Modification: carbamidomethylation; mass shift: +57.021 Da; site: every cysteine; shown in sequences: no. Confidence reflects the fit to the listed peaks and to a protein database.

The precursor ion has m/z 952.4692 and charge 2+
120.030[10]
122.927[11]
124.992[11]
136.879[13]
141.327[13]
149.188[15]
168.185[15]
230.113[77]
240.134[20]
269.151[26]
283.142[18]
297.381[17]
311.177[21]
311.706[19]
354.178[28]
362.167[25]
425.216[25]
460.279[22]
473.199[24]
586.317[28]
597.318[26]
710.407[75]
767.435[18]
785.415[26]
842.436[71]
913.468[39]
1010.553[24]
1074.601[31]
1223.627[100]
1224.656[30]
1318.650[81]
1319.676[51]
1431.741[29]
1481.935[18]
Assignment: TQDQIDEEQMLLAELK
Confidence: 0.90
Alternatives: none close
Mods: none; Chemical formula: C80H134N20O31S; Theoretical neutral mass: 1902.9245 Da; Mass error: -0.3 ppm; Share of listed intensity explained: 25%; Cleavages seen: 5 of 15; Organism: Trichoplusia ni; Precursor neutral mass: 1902.924 Da; Order taken from the database: T1-Q2, D3-Q4, D6-E7, E8-L12, A13-K16
Peak annotations: 460.28 = y4 | 1074.60 = y9 | 1318.65 = y11 +DE | 1431.74 = y12 +I | 230.11 = b2 +TQ | 473.20 = b4 +DQ

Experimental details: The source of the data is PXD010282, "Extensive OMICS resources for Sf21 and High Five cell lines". The study's record names Spodoptera frugiperda and Trichoplusia ni. Experimental condition: strain: High Five; material: cells; extract: tryptic peptides, high pH reversed-phase prefractionated; method: MaxQuant Andromeda peak list, HCD FTMS. Peptides were generated by digestion with trypsin. The peak lists were processed by MaxQuant, which moves fragments of known charge to their 1+ m/z.